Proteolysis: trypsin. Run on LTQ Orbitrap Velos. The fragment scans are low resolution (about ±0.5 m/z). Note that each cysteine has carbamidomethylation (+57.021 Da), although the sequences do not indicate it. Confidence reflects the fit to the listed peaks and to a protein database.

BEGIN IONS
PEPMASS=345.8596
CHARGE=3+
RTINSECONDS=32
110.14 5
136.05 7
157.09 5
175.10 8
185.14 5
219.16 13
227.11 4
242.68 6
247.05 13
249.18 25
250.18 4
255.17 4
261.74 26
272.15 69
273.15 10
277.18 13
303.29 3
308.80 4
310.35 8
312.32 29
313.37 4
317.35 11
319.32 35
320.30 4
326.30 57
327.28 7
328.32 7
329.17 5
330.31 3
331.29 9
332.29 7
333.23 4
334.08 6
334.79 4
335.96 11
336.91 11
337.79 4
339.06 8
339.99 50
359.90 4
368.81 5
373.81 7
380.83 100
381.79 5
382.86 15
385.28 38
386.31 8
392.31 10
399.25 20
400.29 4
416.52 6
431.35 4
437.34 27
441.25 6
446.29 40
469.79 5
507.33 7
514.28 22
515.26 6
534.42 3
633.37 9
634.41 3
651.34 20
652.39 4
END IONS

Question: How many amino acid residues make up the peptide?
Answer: The peptide has 8 residues.

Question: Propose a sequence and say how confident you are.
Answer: RLEDHLPR
Probability: 0.99

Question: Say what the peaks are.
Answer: 175.10 [y(1) +R] | 272.15 [y(2) +P] | 385.28 [y(3) +L] | 261.74 [y(4)^2 +H] | 319.32 [y(5)^2 +D] | 399.25 [b(3) +RLE] | 514.28 [b(4) +D] | 651.34 [b(5) +H] | 326.30 [b(5)^2] | 382.86 [b(6)^2 +L] | 157.09 [y(1)-18] | 255.17 [y(2)-17] | 633.37 [b(5)-18] | 317.35 [b(5)-18^2] | 339.99 [p-18^3] | 110.14 [Imm-H] | 386.31 [y(3) M+1] | 400.29 [b(3) M+1] | 515.26 [b(4) M+1] | 634.41 [b(5)-18 M+1] | 652.39 [b(5) M+1]

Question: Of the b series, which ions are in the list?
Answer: b3, b4, b5 and b6.

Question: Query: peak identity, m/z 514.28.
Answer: Identity of m/z 514.28: b(4) - the first 4 residues (RLED), charge 1+.

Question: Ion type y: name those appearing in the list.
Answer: y1, y2, y3, y4 and y5.

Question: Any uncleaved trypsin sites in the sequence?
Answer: Cleavage was missed after R1, for a total of 1.